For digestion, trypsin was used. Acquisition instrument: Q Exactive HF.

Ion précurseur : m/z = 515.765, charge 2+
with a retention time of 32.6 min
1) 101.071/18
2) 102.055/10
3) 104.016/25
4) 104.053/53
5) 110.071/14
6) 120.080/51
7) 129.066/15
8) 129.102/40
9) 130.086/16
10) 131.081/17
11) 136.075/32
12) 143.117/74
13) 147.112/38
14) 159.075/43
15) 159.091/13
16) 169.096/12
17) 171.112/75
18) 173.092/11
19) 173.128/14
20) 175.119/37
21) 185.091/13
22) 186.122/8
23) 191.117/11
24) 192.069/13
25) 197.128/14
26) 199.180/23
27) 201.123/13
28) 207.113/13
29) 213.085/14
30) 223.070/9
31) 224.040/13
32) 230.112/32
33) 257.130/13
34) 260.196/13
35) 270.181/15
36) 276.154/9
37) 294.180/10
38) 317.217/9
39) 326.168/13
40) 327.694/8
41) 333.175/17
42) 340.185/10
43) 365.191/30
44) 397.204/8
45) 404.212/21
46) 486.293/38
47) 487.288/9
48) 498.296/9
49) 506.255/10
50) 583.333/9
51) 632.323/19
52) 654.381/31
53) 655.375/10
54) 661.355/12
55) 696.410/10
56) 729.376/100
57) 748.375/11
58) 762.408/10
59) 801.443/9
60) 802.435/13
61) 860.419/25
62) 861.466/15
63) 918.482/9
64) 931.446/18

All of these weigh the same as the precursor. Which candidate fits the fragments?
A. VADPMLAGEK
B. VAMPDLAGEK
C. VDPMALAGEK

Option B, VAMPDLAGEK.

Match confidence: secure, 99%
Peak assignments: 102.055 (imm. E), 104.053 (imm. M), 129.102 (y1-H2O), 130.086 (y1-NH3), 143.117 (a2), 147.112 (y1), 171.112 (b2), 276.154 (y2), 326.168 (int PDL), 333.175 (y3), 365.191 (y7 2+), 397.204 (int PDLA), 404.212 (y4), 632.323 (y6), 729.376 (y7), 860.419 (y8), 931.446 (y9)